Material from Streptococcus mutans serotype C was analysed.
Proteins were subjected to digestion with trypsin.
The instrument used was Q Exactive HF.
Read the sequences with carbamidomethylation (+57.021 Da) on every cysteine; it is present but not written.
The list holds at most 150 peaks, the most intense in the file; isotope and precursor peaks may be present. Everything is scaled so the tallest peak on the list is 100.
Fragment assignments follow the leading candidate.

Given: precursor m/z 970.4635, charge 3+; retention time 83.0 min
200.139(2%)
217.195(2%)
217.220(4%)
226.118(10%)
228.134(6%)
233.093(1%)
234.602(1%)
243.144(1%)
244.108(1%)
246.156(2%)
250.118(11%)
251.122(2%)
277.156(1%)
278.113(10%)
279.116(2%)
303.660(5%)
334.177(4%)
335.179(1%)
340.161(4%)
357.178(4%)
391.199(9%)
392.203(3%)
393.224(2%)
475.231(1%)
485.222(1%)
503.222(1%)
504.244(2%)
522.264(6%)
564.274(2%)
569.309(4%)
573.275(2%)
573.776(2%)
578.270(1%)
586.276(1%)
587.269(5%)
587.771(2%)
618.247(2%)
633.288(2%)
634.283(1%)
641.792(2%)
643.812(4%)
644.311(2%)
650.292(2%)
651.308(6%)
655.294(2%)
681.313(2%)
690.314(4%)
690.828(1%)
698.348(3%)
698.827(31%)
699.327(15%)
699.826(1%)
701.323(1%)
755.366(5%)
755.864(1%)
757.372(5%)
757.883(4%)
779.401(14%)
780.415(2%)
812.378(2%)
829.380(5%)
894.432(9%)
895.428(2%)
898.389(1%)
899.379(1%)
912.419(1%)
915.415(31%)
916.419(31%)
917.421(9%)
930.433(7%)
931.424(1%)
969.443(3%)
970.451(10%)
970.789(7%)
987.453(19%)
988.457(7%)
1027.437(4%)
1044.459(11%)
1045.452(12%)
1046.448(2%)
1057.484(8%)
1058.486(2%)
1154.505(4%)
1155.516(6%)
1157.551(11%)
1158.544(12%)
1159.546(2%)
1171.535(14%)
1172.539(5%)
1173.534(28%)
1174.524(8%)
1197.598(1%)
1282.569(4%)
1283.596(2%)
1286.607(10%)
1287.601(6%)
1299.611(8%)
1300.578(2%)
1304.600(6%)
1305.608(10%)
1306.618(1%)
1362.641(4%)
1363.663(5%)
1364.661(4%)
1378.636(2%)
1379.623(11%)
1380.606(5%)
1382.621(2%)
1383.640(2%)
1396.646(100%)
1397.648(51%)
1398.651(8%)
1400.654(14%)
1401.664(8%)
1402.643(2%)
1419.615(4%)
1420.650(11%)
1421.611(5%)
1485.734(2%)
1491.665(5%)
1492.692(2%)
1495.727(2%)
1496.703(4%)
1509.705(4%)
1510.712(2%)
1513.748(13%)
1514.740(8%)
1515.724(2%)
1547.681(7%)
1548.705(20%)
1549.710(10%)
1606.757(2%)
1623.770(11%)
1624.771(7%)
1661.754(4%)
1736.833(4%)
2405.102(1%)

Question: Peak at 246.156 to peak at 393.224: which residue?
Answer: The peaks are 147.068 apart, matching phenylalanine (F) with residue mass 147.068.

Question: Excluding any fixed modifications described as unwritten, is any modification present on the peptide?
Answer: Nope.

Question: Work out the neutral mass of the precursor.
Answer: 2908.369 Da, which is the difference m/z − 1.00728 multiplied by 3.

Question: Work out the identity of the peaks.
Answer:
| m/z | ion |
|---|---|
| 246.156 | y2 +AR |
| 393.224 | y3 +F |
| 522.264 | y4 +E |
| 651.308 | y5 +E |
| 779.401 | y6 +K |
| 894.432 | y7 +D |
| 1057.484 | y8 +Y |
| 1171.535 | y9 +N |
| 586.276 | y9 2+ |
| 1299.611 | y10 +Q |
| 650.292 | y10 2+ |
| 1396.646 | y11 +P |
| 698.827 | y11 2+ |
| 1509.705 | y12 +L |
| 755.366 | y12 2+ |
| 1623.770 | y13 +N |
| 812.378 | y13 2+ |
| 1736.833 | y14 +L |
| 1283.596 | y22 2+ |
| 1362.641 | y24 2+ +TG |
| 569.309 | b7 |
| 698.348 | b8 +E |
| 829.380 | b9 +M |
| 930.433 | b10 +T |
| 987.453 | b11 +G |
| 1173.534 | b12 +W |
| 587.269 | b12 2+ |
| 1286.607 | b13 +L |
| 643.812 | b13 2+ |
| 1400.654 | b14 +N |
| 1513.748 | b15 +L |
| 757.372 | b15 2+ |
| 633.288 | y5-H2O |
| 634.283 | y5-NH3 |
| 1154.505 | y9-NH3 |
| 1282.569 | y10-NH3 |
| 641.792 | y10-NH3 2+ |
| 1378.636 | y11-H2O |
| 1379.623 | y11-NH3 |
| 690.314 | y11-NH3 2+ |
| 1492.692 | y12-NH3 |
| 1606.757 | y13-NH3 |
| 1382.621 | y25-NH3 2+ |
| 681.313 | b8-NH3 |
| 912.419 | b10-H2O |
| 485.222 | b11-H2O 2+ |
| 1155.516 | b12-H2O |
| 578.270 | b12-H2O 2+ |
| 1495.727 | b15-H2O |
| 1496.703 | b15-NH3 |
| 200.139 | int(LN-CO) |
| 226.118 | int(PQ) |
| 228.134 | int(LN) |
| 233.093 | int(MT) |
| 244.108 | int(GW) |
| 340.161 | int(PQN) |
| 503.222 | int(PQNY) |
| 618.247 | int(PQNYD) |
| 587.771 | b12 2+ 13C |
| 644.311 | b13 2+ 13C |
| 699.327 | y11 2+ 13C |
| 699.826 | y11 2+ 13C2 |
| 755.864 | y12 2+ 13C |
| 895.428 | y7 13C |
| 988.457 | b11 13C |
| 1058.486 | y8 13C |
| 1172.539 | y9 13C |
| 1287.601 | b13 13C |
| 1397.648 | y11 13C |
| 1398.651 | y11 13C2 |
| 1401.664 | b14 13C |
| 1510.712 | y12 13C |
| 1514.740 | b15 13C |
| 1624.771 | y13 13C |

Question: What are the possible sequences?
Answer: KGTGPGAEMTGWLNLPQNYDKEEFAR, near certain
Another precursor seems to contribute: NYLGADFLEPANEEEAR/2 at m/z 969.44, with b2 278.113, b3 391.199, y4 504.244, y8 915.415, y9 1044.459, y11 1304.600, b12 1305.608